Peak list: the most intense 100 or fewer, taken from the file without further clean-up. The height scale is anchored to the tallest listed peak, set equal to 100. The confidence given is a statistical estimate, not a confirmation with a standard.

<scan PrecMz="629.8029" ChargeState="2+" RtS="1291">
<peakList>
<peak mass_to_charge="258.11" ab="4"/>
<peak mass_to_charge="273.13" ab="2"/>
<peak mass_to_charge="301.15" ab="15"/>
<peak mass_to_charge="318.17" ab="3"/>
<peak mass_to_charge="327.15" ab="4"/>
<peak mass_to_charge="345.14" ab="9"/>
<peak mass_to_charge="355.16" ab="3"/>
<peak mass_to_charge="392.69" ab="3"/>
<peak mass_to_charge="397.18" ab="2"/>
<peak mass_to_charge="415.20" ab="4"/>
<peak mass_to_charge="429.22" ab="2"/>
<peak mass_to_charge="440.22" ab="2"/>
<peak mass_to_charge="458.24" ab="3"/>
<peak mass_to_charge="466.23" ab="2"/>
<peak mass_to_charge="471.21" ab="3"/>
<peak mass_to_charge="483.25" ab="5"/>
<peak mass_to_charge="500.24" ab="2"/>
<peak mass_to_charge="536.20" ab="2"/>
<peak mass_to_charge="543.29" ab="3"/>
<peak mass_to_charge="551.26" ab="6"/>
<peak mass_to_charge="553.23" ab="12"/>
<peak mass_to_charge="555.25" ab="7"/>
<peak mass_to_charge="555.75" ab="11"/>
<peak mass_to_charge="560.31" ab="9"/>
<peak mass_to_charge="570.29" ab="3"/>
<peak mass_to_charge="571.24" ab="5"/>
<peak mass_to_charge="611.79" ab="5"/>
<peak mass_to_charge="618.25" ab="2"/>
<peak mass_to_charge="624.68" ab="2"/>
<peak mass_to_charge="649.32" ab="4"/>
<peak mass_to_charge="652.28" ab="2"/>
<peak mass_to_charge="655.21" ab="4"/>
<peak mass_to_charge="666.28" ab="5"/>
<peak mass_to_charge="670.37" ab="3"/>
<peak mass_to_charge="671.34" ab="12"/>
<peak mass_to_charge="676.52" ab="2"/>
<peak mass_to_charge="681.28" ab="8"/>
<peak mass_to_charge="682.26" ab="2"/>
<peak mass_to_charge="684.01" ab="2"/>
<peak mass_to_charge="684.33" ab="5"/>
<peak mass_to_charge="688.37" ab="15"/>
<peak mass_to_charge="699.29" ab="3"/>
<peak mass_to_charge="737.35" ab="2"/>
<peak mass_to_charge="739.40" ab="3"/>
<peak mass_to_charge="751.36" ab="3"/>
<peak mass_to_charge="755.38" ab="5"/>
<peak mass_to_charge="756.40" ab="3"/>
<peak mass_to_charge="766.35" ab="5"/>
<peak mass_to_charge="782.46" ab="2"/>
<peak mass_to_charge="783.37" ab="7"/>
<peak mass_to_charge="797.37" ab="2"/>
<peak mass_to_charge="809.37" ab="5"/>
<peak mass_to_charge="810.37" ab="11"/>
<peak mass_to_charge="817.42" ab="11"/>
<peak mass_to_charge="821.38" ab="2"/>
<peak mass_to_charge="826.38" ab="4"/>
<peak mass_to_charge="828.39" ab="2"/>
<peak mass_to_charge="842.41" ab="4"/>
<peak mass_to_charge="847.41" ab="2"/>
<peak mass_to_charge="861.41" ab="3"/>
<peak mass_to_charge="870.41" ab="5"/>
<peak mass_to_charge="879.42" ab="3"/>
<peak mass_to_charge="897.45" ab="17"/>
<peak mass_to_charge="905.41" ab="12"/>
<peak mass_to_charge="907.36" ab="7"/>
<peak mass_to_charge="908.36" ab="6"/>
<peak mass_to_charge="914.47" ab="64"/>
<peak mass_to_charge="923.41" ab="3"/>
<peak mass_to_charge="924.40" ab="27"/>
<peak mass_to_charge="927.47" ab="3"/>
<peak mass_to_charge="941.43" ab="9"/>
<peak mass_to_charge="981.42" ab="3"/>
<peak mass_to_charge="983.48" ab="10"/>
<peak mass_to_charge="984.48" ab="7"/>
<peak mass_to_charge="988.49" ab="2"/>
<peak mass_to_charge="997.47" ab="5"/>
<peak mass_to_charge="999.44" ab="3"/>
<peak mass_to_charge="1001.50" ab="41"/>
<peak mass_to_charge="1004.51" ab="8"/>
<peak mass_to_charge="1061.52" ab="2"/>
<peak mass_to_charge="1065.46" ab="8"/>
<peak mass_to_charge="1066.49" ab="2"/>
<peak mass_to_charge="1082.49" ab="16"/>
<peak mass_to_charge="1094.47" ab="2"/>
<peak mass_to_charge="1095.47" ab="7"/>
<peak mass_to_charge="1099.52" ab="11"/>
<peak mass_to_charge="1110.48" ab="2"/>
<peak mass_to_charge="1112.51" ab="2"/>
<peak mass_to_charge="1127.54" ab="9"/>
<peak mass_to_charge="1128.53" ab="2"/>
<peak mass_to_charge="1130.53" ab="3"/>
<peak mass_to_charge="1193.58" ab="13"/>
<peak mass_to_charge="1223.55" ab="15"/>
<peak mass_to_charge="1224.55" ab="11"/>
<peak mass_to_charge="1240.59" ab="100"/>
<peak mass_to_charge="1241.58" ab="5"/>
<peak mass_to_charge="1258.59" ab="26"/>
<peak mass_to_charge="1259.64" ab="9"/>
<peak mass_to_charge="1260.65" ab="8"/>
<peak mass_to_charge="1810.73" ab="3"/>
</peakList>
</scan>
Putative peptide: QESPEQKNWL, probability 0.99
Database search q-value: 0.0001 | Source protein: Band 4.1-like protein 2 (EPB41L2, O43491) | Position in protein: 264-273 | Measured neutral mass: 1257.591 Da
Fragment matches: 318.17: y2; 560.31: y4; 688.37: y5; 817.42: y6; 914.47: y7; 1001.50: y8; 1130.53: y9; 258.11: b2; 345.14: b3; 571.24: b5; 699.29: b6; 941.43: b8; 471.21: b8++; 1127.54: b9; 415.20: y3-NH3; 543.29: y4-NH3; 671.34: y5-NH3; 897.45: y7-NH3; 983.48: y8-H2O; 1112.51: y9-H2O; 553.23: b5-H2O; 681.28: b6-H2O; 682.26: b6-NH3; 809.37: b7-H2O; 810.37: b7-NH3; 923.41: b8-H2O; 924.40: b8-NH3; 1110.48: b9-NH3; 555.25: b9-H2O++; 555.75: b9-NH3++; 1099.52: a9; 1258.59: p; 355.16: PEQ internal; 429.22: KNW internal; 483.25: PEQK internal; 500.24: EQKN internal; 783.37: PEQKNW internal; 984.48: y8-H2O 13C

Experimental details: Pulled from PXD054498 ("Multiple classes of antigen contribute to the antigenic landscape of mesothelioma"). Source species: Homo sapiens. Experimental condition: material: pleural effusion cells; clinical group: epithelioid malignant pleural mesothelioma; extract: HLA class I peptides (W6/32 immunoprecipitation). Proteolytic digestion was not part of the sample preparation. Acquisition instrument: Bruker Daltonics timsTOF series.